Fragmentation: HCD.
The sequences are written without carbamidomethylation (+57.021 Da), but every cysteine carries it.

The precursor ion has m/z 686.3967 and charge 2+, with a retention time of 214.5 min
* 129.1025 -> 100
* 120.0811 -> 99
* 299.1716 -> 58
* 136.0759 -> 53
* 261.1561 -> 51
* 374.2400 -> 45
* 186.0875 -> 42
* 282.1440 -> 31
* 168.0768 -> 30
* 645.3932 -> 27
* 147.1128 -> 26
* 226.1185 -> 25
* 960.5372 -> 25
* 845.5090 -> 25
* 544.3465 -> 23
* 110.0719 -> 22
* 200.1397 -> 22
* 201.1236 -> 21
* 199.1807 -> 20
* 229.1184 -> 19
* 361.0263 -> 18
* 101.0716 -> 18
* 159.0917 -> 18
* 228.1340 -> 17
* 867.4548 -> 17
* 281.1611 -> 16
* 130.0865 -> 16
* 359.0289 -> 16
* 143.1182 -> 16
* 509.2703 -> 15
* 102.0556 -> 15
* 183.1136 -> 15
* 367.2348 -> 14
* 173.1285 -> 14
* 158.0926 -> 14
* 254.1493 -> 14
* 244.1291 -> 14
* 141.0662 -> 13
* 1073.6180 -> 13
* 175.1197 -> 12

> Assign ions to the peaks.
147.1128 y1 +K; 261.1561 y2 +N; 374.2400 y3 +L; 544.3465 y5 +GI; 645.3932 y6 +T; 845.5090 y8 +SL; 960.5372 y9 +D; 1073.6180 y10 +L; 186.0875 b2 +QG; 299.1716 b3 +L; 129.1025 y1-H2O; 130.0865 y1-NH3; 244.1291 y2-NH3; 168.0768 b2-H2O; 281.1611 b3-H2O; 282.1440 b3-NH3; 509.2703 b5-H2O; 867.4548 b9-H2O; 101.0716 a1; 158.0926 a2; 173.1285 int(SL-CO); 183.1136 int(SL-H2O); 200.1397 int(LN-CO); 201.1236 int(SL); 228.1340 int(LN); 229.1184 int(LD)

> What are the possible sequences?
1. QGLLDSLTGILNK | 99%

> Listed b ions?
b2 and b3.

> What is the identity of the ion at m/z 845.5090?
m/z 845.5090 = y8; the last 8 residues (SLTGILNK), charge 1+.